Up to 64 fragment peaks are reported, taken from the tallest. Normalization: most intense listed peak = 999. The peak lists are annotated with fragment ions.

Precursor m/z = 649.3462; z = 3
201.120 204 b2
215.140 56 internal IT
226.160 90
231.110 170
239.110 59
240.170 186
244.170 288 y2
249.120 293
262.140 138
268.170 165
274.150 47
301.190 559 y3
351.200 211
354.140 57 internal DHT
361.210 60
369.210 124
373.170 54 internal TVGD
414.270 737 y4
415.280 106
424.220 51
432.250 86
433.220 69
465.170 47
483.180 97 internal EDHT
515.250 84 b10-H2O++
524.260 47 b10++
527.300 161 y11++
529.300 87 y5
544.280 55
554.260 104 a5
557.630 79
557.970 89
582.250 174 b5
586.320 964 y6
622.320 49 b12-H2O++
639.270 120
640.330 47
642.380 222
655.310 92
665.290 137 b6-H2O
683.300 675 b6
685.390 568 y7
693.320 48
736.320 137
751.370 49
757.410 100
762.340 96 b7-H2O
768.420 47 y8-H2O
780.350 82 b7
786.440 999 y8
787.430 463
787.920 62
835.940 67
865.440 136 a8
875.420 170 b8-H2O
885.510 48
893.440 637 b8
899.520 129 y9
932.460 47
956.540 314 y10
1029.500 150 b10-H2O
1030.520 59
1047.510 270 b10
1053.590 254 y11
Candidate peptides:
* SLEDHTPLPGITVGDIGPK (very high)
PTMs: none; Elemental formula: C86H140N22O29; Share of listed intensity explained: 69%; Bond coverage: 14 of 18; From protein: Peroxisomal acyl-coenzyme A oxidase 2 (Acox2, P97562); Location: 226-244

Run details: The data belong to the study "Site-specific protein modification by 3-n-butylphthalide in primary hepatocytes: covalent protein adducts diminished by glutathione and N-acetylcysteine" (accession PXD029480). The analysed material came from Rattus norvegicus. The study compares the hepatotoxicity of 3-n-butylphthalide and its major metabolites in primary human and rat hepatocytes, and maps covalent protein adducts formed by the reactive metabolite 3-OH-NBP. It also tests whether glutathione or N-acetylcysteine reduces these adducts. The single deposited run appears to be a control sample from rat hepatocytes. Cleavage enzyme: trypsin. Instrument of acquisition: Q Exactive HF-X.